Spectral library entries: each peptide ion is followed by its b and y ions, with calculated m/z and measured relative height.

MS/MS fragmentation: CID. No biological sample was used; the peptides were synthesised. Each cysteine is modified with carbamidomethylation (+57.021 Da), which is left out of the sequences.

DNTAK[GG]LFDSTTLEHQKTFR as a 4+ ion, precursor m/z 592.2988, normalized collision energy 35
212.121 4 y3++
230.077 11 b2
322.187 2 y2
331.125 8 b3
340.198 2 y5++
379.196 2 b6++
387.212 4 y9+++
402.162 3 b4
408.727 8 y6++
420.895 11 y10+++
423.235 4 y3
449.905 15 y11+++
452.730 4 b7++
473.249 8 y7++
488.248 14 y12+++
510.243 8 b8++
529.791 21 y8++
537.271 29 y13+++
551.330 1 y4
553.759 6 b9++
563.269 4 b14+++
574.965 23 y14+++
580.315 40 y9++
604.283 2 b10++
605.955 1 b15+++
630.838 26 y10++
644.300 8 b5
648.653 6 b16+++
654.807 2 b11++
655.678 47 y15+++
674.354 84 y11++
679.389 74 y5
682.336 4 b17+++
713.039 100 y17+++
731.868 68 y12++
751.054 7 y18+++
757.384 14 b6
775.870 2 b13++
805.402 23 y13++
816.448 1 y6
844.400 3 b14++
861.944 12 y14++
904.452 4 b7
972.477 1 b16++
1018.532 2 y16++
1019.479 3 b8

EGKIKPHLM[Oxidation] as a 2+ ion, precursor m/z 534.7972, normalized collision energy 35
166.053 25 y1
279.137 25 y2
428.250 38 b4
441.765 38 y7++
452.274 25 b8++
470.276 75 y8++
513.249 100 y4
641.344 50 y5
754.428 50 y6
790.457 12 b7
903.541 38 b8

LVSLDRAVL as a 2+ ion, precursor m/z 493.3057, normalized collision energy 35
213.160 24 b2
231.170 5 y2
300.192 5 b3
378.224 7 b7++
387.229 5 y7++
427.758 67 b8++
436.764 5 y8++
458.309 4 y4
528.303 1 b5
573.336 13 y5
684.404 3 b6
686.420 8 y6
755.441 27 b7
773.452 100 y7
854.509 40 b8
872.520 2 y8

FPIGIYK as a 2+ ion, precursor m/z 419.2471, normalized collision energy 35
147.113 2 y1
245.128 15 b2
297.186 4 y5++
310.176 4 y2
345.713 100 y6++
358.213 5 b3
480.282 27 y4
528.318 2 b5
593.366 52 y5
690.419 37 y6
691.381 18 b6

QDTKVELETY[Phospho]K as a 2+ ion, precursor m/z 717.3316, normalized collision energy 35
244.093 2 b2
345.140 3 b3
390.142 9 y2
472.240 1 b8++
473.235 3 b4
491.190 22 y3
522.764 1 b9++
545.265 8 y8++
572.304 3 b5
595.789 100 y9++
620.233 7 y4
644.279 3 b10++
653.302 6 y10++
701.346 2 b6
733.317 23 y5
814.430 2 b7
862.359 26 y6
943.473 3 b8
961.428 28 y7
1044.521 1 b9
1089.523 2 y8
1190.570 11 y9
1287.550 1 b10

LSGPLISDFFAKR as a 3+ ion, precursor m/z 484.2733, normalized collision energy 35
201.123 10 b2
435.727 4 y7++
468.282 3 b5
492.269 3 y8++
548.811 3 y9++
581.366 1 b6
597.338 15 y10++
625.848 88 y11++
669.364 100 y12++
783.425 1 b8

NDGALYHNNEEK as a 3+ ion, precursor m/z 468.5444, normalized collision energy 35
230.077 10 b2
276.155 4 y2
287.099 2 b3
358.136 2 b4
386.175 5 b7++
443.196 5 b8++
523.749 28 y8++
559.267 4 y9++
564.739 1 b10++
587.778 100 y10++
629.260 1 b11++
633.284 5 y5
634.283 2 b6
645.291 12 y11++

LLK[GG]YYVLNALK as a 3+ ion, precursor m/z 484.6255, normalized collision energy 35
147.113 1 y1
227.175 8 b2
235.160 2 b3++
260.197 3 y2
279.684 12 y5++
316.692 3 b4++
329.218 21 y6++
331.234 4 y3
398.224 17 b5++
410.750 13 y7++
445.277 41 y4
447.758 42 b6++
469.313 5 b3
504.300 13 b7++
558.361 100 y5
561.321 2 b8++
596.840 4 b9++
613.351 30 y9++
632.377 9 b4
653.382 5 b10++
657.429 39 y6
669.893 12 y10++
795.440 20 b5
820.493 4 y7
894.508 11 b6

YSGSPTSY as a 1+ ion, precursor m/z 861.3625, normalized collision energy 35
251.103 3 b2
269.113 3 y2
370.161 2 y3
395.156 3 b4
467.214 100 y4
492.209 3 b5
554.246 7 y5
593.257 19 b6
611.267 8 y6
680.289 32 b7
698.299 7 y7

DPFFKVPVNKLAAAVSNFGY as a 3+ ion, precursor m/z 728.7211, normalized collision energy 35
239.103 7 y2
360.155 3 b3
386.171 6 y3
465.758 2 b8++
500.214 5 y4
507.224 4 b4
522.779 2 b9++
587.246 41 y5
627.828 1 y12++
635.319 11 b5
643.369 11 b11++
677.362 2 y13++
678.887 26 b12++
686.314 21 y6
714.406 24 b13++
734.387 9 b6
749.924 33 b14++
757.352 8 y7
775.422 2 y15++
799.459 100 b15++
828.389 9 y8
839.470 6 y16++
842.975 7 b16++
899.426 2 y9
899.996 47 b17++
913.004 3 y17++
930.508 3 b8
973.530 93 b18++
986.538 7 y18++
1002.041 88 b19++
1012.510 2 y10
1035.065 2 y19++
1044.551 2 b9
1140.605 1 y11

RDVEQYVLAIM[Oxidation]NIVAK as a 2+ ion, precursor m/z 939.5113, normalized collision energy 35
317.218 8 y3
500.246 23 b4
502.264 8 b8++
537.783 8 b9++
594.325 8 b10++
628.305 15 b5
667.842 15 b11++
691.381 15 y6
724.864 23 b12++
754.413 15 y13++
781.406 62 b13++
791.368 23 b6
803.947 38 y14++
804.465 46 y7
830.940 15 b14++
861.461 15 y15++
866.459 15 b15++
875.502 69 y8
890.437 85 b7
988.586 23 y9
1003.521 69 b8
1074.558 77 b9
1187.642 100 b10
1334.677 23 b11
1378.776 15 y12
1448.720 8 b12
1561.804 23 b13
1606.887 8 y14
1660.873 31 b14
1731.910 15 b15